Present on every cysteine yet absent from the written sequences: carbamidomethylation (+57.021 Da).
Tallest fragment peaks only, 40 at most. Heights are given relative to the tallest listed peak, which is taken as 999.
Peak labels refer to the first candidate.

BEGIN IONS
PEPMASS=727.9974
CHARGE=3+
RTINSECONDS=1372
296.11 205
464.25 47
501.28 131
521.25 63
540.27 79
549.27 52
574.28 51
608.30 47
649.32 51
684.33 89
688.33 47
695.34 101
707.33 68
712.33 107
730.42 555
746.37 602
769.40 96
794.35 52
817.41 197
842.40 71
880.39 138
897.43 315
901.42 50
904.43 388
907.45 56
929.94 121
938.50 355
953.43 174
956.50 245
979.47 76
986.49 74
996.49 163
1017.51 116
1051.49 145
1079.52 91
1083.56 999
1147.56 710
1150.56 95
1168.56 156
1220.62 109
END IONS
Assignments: y7 at 880.39, y8 at 979.47, y10 at 1147.56, y10++ at 574.28, y12++ at 707.33, y16++ at 901.42, y17++ at 929.94, y10-CH4SO at 1083.56, y15-NH3++ at 842.40, a2 at 296.11
Proposed peptide: CYGTSSLEHPAVQM[+15.9949]VAMER (moderate, 75%) / CYGTSSLEHPAVQMVAM[+15.9949]ER (very low, 15%)
From protein: sulfate adenylyltransferase (PPAR00522_LOCUS951, A0A7S0UMV0); Position in protein: 179-197; Measured neutral mass: 2180.970 Da

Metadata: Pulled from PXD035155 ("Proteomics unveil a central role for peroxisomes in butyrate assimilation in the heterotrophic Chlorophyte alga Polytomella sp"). The analysed material came from Polytomella sp. SAG 198.80. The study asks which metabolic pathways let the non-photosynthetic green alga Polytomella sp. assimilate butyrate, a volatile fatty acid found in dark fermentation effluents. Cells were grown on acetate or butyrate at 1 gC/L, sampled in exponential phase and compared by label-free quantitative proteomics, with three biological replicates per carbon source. Sample details: strain: SAG 198.80; material: cells; medium: HBP medium with butyrate (1 gC/L); time: exponential growth phase. Digested with trypsin. Note that the instrument was Q Exactive HF.